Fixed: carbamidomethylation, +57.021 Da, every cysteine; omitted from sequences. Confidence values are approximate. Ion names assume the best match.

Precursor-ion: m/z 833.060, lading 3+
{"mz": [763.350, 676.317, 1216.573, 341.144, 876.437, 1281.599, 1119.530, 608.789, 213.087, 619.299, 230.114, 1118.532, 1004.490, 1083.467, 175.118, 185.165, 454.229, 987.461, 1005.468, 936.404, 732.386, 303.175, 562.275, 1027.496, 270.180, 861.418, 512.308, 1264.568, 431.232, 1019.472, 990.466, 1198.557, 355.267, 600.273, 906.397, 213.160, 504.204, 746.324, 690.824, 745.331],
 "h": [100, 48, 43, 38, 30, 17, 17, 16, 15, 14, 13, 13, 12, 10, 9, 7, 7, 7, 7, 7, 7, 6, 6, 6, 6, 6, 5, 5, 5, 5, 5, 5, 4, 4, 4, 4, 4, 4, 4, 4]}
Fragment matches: y1 = 175.118, y2 = 303.175, y3 = 431.232, y4 = 562.275, y5 = 619.299, y6 = 676.317, y7 = 763.350, y8 = 876.437, y9 = 1004.490, y10 = 1119.530, y11 = 1216.573, y11^2+ = 608.789, b2 = 213.160, b3 = 270.180, b5 = 512.308, b7 = 732.386, b9 = 990.466, b10 = 1118.532, b11 = 1281.599, y7-18 = 745.331, y7-17 = 746.324, y9-17 = 987.461, y11-18 = 1198.557, y11-17^2+ = 600.273, b11-17 = 1264.568, a2 = 185.165, internal-PD = 213.087, internal-PDQ = 341.144, internal-PDQL = 454.229, internal-QYPD = 504.204
Plausible peptides:
#1 LVGLEGYEEQYPDQLSGGMQQR [confident]
Theoretical neutral mass: 2496.1591 Da; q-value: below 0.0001; Protein: Quaternary amine transport ATP-binding protein (BATR1942_20135, A0ABM5M468); Position in protein: 156-177; Organism: Bacillus atrophaeus; Neutral mass: 2496.158 Da

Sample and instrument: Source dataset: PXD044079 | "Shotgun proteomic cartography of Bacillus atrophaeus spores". Species of origin: Bacillus atrophaeus ATCC 9372. Conditions of this sample: strain: ATCC 9372; material: spores; extract: SDS-PAGE single band, trypsin digest. Protease: trypsin. The mass spectrometer used for acquisition was Q Exactive HF.